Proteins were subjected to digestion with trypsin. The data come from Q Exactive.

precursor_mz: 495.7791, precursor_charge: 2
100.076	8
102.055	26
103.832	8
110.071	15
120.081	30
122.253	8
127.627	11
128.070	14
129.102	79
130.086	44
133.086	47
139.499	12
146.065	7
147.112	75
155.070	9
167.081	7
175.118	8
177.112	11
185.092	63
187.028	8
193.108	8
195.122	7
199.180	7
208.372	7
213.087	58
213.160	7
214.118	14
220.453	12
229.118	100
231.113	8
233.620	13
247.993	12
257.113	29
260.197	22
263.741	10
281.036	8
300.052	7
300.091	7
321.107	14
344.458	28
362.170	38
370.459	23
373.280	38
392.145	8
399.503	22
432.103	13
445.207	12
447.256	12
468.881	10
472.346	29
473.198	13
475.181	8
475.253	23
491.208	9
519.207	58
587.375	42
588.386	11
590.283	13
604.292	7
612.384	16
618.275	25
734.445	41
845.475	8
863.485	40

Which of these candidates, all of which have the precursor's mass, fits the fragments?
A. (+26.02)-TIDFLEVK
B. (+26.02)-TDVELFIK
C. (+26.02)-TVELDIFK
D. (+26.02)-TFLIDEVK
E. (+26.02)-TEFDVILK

E, namely (+26.02)-TEFDVILK. Matched b and y ions: 3 for A, 4 for B, 3 for C, 3 for D and 11 for E.

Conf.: fairly confident, 90%
Fragment ions: 229.118 is a2 | 129.102 is y1-H2O | 147.112 is y1 | 519.207 is b4 | 130.086 is y1-NH3 | 587.375 is y5 | 734.445 is y6 | 863.485 is y7 | 373.280 is y3 | 362.170 is int. FDV | 120.081 is immonium F | 472.346 is y4 | 257.113 is b2 | 102.055 is immonium E | 618.275 is b5 | 475.253 is int. FDVI | 260.197 is y2 | 128.070 is b1 | 590.283 is a5 | 392.145 is int. EFD | 100.076 is a1 | 845.475 is y7-H2O | 213.160 is int. VI